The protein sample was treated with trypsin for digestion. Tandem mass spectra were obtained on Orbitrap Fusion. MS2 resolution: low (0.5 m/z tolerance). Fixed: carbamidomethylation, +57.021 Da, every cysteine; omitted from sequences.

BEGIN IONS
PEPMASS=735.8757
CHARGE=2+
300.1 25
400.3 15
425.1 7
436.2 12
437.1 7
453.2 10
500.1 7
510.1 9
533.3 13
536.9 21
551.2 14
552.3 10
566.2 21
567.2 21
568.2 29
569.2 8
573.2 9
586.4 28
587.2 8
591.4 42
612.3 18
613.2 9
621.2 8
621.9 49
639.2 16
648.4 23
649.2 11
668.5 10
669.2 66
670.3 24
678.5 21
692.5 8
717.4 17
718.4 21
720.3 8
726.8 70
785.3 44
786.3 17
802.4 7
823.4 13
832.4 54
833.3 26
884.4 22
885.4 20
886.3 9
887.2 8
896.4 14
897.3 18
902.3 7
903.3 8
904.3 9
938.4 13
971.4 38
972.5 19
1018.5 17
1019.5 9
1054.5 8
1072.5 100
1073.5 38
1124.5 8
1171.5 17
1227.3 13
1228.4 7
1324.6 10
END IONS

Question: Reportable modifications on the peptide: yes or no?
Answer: No modifications to list.

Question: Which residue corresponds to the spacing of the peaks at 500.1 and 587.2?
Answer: A residue mass of 87.0, that of serine (S), matches the observed gap of 87.1.

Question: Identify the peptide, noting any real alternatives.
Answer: DLAVTSVHDGESLK (0.99)

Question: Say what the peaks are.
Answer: 300.1 (b3); 500.1 (b5); 533.3 (y5); 536.9 (y10²⁺); 586.4 (y11²⁺); 587.2 (b6); 621.9 (y12²⁺); 648.4 (y6); 678.5 (y13²⁺); 726.8 (parent-H2O²⁺); 785.3 (y7); 786.3 (y7 isotope); 823.4 (b8); 884.4 (y8); 938.4 (b9); 971.4 (y9); 972.5 (y9 isotope); 1054.5 (y10-H2O); 1072.5 (y10); 1073.5 (y10 isotope); 1124.5 (b11); 1171.5 (y11); 1324.6 (b13)

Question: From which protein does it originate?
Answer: Puromycin-sensitive aminopeptidase (KP509_03G019600, A0A8T2UXW5), residues 613 to 626.

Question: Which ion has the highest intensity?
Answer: The peak at m/z 1072.5 comes from y10, that is, the last 10 residues (TSVHDGESLK), charge 1+.